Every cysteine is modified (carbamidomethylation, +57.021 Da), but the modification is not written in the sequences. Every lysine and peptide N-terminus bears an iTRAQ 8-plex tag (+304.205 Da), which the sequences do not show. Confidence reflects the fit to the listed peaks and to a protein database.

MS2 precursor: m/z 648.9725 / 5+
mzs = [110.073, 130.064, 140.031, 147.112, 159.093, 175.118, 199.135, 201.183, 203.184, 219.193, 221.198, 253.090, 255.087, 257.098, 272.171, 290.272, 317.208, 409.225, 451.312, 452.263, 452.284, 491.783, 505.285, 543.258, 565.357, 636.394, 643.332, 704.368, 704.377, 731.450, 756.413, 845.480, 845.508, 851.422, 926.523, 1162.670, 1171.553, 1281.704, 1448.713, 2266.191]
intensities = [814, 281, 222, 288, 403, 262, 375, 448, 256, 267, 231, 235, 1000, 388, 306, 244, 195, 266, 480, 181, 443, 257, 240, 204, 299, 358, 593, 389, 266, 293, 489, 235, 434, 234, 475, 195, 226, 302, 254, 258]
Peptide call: AEIINHLADLLTDQREEILLANK (confidence 0.90)
Theoretical neutral mass: 3239.8339 Da
Error: -2.4 ppm
Explained intensity: 31%
Neutral mass: 3239.826 Da
Ion assignments:
imm(H): 110.07
y1+: 451.31
b6++: 491.78
b2+: 505.29
y2+: 565.36
y3+: 636.39
b4+: 731.45
b5+: 845.51
b14++: 926.52
b9+: 1281.70
b17+: 2266.19

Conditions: Derived from Mus musculus. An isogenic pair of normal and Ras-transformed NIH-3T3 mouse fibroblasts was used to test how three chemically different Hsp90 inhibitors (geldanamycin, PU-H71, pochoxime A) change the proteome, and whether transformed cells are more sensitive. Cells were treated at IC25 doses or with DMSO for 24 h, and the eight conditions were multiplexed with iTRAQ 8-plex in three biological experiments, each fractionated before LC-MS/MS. Cell pellets after 24 h inhibitor or DMSO treatment; tryptic digestion, iTRAQ 8-plex labelling, peptide fractionation, LC-MS/MS on TripleTOF 5600, quantification with ProteinPilot. Proteins were proteolysed with trypsin. Instrument | TripleTOF 5600.